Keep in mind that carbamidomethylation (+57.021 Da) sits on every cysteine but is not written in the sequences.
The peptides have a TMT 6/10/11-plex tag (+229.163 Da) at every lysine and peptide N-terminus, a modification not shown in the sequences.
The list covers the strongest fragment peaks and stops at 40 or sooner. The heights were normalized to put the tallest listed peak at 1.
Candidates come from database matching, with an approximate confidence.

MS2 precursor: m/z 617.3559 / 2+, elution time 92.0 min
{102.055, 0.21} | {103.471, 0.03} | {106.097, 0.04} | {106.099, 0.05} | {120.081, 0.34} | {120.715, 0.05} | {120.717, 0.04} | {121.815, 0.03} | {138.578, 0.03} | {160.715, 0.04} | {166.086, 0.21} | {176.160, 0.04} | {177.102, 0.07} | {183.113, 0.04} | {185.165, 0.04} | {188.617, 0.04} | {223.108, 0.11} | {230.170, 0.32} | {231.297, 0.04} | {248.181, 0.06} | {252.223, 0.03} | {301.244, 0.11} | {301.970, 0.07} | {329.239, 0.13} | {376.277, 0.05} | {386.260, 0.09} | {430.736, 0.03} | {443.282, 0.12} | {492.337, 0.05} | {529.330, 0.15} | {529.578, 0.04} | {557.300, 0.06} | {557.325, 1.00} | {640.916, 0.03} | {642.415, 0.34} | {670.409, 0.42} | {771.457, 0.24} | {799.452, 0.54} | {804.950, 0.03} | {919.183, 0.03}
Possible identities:
#1 VGGNIEVLGF (prob. 99%)
PTMs: only the fixed ones
Theoretical neutral mass: 1232.6968 Da
Matched intensity: 80%
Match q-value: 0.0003
Measured neutral mass: 1232.697 Da
Peptide ends: one end was not made by the enzyme
Explained peaks:
557.325 → b(4)+
799.452 → b(6)+
670.409 → b(5)+
642.415 → a(5)+
120.081 → immonium F
230.170 → tag ion
771.457 → a(6)+
166.086 → y(1)+
102.055 → immonium E
529.330 → a(4)+
329.239 → b(1)+
443.282 → b(3)+
223.108 → y(2)+
301.244 → a(1)+
386.260 → b(2)+

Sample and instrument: The sample under study is from Drosophila melanogaster. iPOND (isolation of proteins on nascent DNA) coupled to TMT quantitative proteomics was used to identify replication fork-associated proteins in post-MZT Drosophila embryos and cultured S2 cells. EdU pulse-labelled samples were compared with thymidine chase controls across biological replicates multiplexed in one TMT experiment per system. The enzyme used for digestion was trypsin. These are HCD spectra.